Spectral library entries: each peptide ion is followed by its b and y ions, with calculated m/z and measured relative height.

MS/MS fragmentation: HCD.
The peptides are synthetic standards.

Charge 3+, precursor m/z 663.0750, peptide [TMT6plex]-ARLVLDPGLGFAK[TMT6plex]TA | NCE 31
-----
[391.776,1] b5^2+
[449.290,100] b6^2+
[497.816,1] b7^2+
[526.327,4] b8^2+
[545.827,4] y9^2+
[548.361,4] y3
[582.869,7] b9^2+
[611.379,8] b10^2+
[619.398,6] y4
[684.914,3] b11^2+
[720.432,3] b12^2+
[766.466,3] y5
[823.488,9] y6
[897.572,5] b6
[936.572,1] y7
[993.593,1] y8
[1051.646,1] b8
[1090.646,24] y9
-----

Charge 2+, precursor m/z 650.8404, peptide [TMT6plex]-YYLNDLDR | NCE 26
-----
[175.119,86] y1
[290.146,3] y2
[393.234,23] b1
[403.230,87] y3
[556.297,13] b2
[632.300,6] y5
[669.381,14] b3
[745.384,9] y6
[783.424,8] b4
[898.451,100] b5
[908.447,21] y7
[1011.535,11] b6
[1126.562,74] b7
-----

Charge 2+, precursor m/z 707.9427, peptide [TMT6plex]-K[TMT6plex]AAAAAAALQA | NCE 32
-----
[218.114,7] y2
[331.198,2] y3
[436.292,11] b5^2+
[471.810,28] b6^2+
[507.329,69] b7^2+
[542.848,100] b8^2+
[587.428,2] b1
[599.390,19] b9^2+
[658.465,1] b2
[663.419,10] b10^2+
[729.502,2] b3
[800.539,3] b4
[871.577,4] b5
[942.614,5] b6
[1013.651,8] b7
[1084.688,12] b8
[1197.772,5] b9
-----

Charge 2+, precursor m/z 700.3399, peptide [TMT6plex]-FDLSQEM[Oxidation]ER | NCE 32
-----
[175.119,64] y1
[304.162,9] y2
[377.239,20] b1
[451.197,7] y3
[492.266,100] b2
[605.350,28] b3
[692.382,25] b4
[795.330,5] y6
[820.440,28] b5
[908.414,25] y7
[949.483,55] b6
[1023.441,10] y8
[1225.561,8] b8
-----

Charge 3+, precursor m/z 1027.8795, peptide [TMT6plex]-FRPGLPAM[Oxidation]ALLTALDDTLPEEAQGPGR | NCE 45
-----
[175.119,27] y1
[232.140,2] y2
[267.173,1] b2^2+
[329.193,19] y3
[344.211,5] b4^2+
[377.239,10] b1
[386.215,33] y4
[400.753,5] b5^2+
[449.279,18] b6^2+
[484.798,60] b7^2+
[514.273,12] y5
[533.340,19] b2
[558.315,88] b8^2+
[585.310,52] y6
[593.834,49] b9^2+
[650.376,43] b10^2+
[687.414,5] b4
[706.918,11] b11^2+
[714.353,36] y7
[757.442,5] b12^2+
[800.498,17] b5
[843.396,16] y8
[940.448,100] y9
[968.588,22] b7
[1053.532,17] y10
[1115.623,6] b8
[1154.580,43] y11
[1186.660,6] b9
[1269.607,22] y12
[1299.745,6] b10
[1384.634,12] y13
[1497.718,5] y14
[1568.755,4] y15
[1669.803,4] y16
-----

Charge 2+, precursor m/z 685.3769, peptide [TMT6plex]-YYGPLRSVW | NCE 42
-----
[205.097,13] y1
[304.166,3] y2
[393.234,42] b1
[490.282,22] b6^2+
[533.798,7] b7^2+
[547.299,5] y4
[556.297,30] b2
[583.332,3] b8^2+
[613.318,100] b3
[660.383,1] y5
[710.371,5] b4
[757.436,7] y6
[814.457,16] y7
[823.455,19] b5
[977.520,21] y8
[979.556,3] b6
-----

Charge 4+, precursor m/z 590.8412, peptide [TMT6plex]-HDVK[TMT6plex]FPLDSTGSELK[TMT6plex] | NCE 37
-----
[241.632,4] b2^2+
[245.184,3] y2^2+
[291.166,3] b3^2+
[313.532,19] b4^3+
[353.221,10] y4^2+
[362.555,18] b5^3+
[367.229,7] b1
[376.276,100] y1
[394.906,6] b6^3+
[432.601,2] b7^3+
[469.795,46] b4^2+
[470.943,16] b8^3+
[482.256,18] b2
[489.360,84] y2
[499.954,4] b9^3+
[543.329,99] b5^2+
[581.324,10] b3
[591.855,5] b6^2+
[618.402,22] y3
[648.397,22] b7^2+
[705.434,20] y4
[705.911,69] b8^2+
[749.427,18] b9^2+
[762.456,23] y5
[799.951,7] b10^2+
[828.461,12] b11^2+
[871.978,6] b12^2+
[936.499,7] b13^2+
[938.582,2] b4
[950.536,2] y7
[1065.562,2] y8
[1085.651,2] b5
-----

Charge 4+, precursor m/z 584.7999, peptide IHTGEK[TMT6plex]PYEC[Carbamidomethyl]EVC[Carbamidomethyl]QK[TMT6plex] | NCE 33
-----
[251.150,35] b2
[252.671,1] y2^2+
[331.529,1] b7^3+
[332.686,26] y3^2+
[352.198,7] b3
[376.276,64] y1
[382.220,6] y4^2+
[409.219,2] b4
[428.898,4] b9^3+
[448.264,41] b6^2+
[482.241,3] b10^3+
[496.790,6] b7^2+
[504.334,71] y2
[525.255,5] b11^3+
[526.757,1] y6^2+
[538.262,4] b5
[578.322,22] b8^2+
[642.843,39] b9^2+
[664.365,100] y3
[721.336,2] y9^2+
[722.858,21] b10^2+
[763.433,12] y4
[787.380,68] b11^2+
[836.914,16] b12^2+
[895.520,6] b6
[916.929,2] b13^2+
-----

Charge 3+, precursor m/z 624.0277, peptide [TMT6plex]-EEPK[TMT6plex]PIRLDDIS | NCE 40
-----
[106.050,7] y1
[219.134,7] y2
[359.213,39] b1
[471.787,100] b4^2+
[488.255,57] b2
[520.313,4] b5^2+
[576.855,30] b6^2+
[654.906,4] b7^2+
[691.914,61] y10^2+
[718.373,4] y6
[756.435,9] y11^2+
[826.475,11] b10^2+
[928.510,17] y8
-----

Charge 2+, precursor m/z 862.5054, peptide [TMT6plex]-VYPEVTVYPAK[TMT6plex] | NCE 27
-----
[329.239,68] b1
[376.276,19] y1
[447.313,2] y2
[492.302,100] b2
[544.366,80] y3
[589.355,2] b3
[616.858,2] y9^2+
[698.390,14] y10^2+
[707.429,40] y4
[718.397,13] b4
[806.497,10] y5
[817.466,16] b5
[907.545,18] y6
[918.513,9] b6
[1006.613,8] y7
[1017.582,15] b7
[1135.656,2] y8
[1180.645,19] b8
[1232.709,40] y9
[1348.735,2] b10
[1395.772,15] y10
-----